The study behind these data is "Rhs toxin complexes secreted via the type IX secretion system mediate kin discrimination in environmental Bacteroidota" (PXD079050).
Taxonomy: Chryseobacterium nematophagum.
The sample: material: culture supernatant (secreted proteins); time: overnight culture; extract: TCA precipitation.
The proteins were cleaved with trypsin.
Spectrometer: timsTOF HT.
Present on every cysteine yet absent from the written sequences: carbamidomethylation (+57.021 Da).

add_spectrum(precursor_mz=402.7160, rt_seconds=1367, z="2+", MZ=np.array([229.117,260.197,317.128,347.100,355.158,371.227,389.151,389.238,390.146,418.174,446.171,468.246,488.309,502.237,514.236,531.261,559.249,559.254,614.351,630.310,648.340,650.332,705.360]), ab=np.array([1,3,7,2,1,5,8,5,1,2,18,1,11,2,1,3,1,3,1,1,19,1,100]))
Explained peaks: [(260.20, "y2"), (389.24, "y3"), (488.31, "y4"), (648.34, "y5"), (705.36, "y6"), (317.13, "b3"), (371.23, "y3-H2O"), (229.12, "internal VE"), (389.15, "internal CVE"), (446.17, "internal GCVE"), (502.24, "internal CVEI")]
Leading candidate: VGCVEIK (very strong)
Modified residues: only the fixed ones; Molecular formula: C34H61N9O11S; Theoretical neutral mass: 803.4211 Da; Mass error: -4.6 ppm; Intensity explained: 90%; Bonds covered: 5 of 6; Protein's organism: Chryseobacterium nematophagum; Order not fixed by the main ion series: I6-K7